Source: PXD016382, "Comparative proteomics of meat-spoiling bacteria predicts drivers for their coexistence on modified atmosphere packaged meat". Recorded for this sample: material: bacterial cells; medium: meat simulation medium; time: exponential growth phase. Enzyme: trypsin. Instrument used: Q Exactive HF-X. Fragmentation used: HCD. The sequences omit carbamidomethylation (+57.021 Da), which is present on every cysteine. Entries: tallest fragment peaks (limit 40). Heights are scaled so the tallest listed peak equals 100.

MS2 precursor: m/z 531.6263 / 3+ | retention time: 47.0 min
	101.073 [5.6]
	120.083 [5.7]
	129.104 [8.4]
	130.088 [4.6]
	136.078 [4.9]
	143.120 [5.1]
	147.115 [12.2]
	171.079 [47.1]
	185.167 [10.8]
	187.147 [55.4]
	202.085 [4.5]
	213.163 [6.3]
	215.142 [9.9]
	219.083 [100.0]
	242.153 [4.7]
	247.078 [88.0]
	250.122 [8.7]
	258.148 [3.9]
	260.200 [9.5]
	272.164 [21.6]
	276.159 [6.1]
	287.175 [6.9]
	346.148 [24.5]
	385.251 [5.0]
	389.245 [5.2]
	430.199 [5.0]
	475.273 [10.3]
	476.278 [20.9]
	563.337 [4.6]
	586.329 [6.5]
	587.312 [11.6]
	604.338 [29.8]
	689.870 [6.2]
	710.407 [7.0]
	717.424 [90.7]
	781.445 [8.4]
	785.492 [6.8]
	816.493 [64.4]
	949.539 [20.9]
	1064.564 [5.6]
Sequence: TLSGGIDPAAFYRPK
ID confidence: 0.99
Modified residues: none | Theoretical neutral mass: 1591.8358 Da | Intensity explained: 23% | Bonds covered: 7 of 14 | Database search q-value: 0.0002 | Residues the ladder does not order: T1-L2, S3-I6, P8-A9, Y12-P14
Fragment ions: imm. F 120.083, y1-H2O 129.104, y1-NH3 130.088, imm. Y 136.078, y1 147.115, a2 187.147, internal-SGG 202.085, b2 215.142, internal-LSG 258.148, y8++ 475.273, y4 563.337, y13++ 689.870, y5 710.407, y6 781.445, y8 949.539, y9 1064.564
Further peaks fit a co-eluting peptide: DMVLQSLEK, 2+, precursor 531.79. Ions: b2 247.078, y2 276.159, b3 346.148, y3 389.245, y4 476.278, y5 604.338, y6 717.424, y7 816.493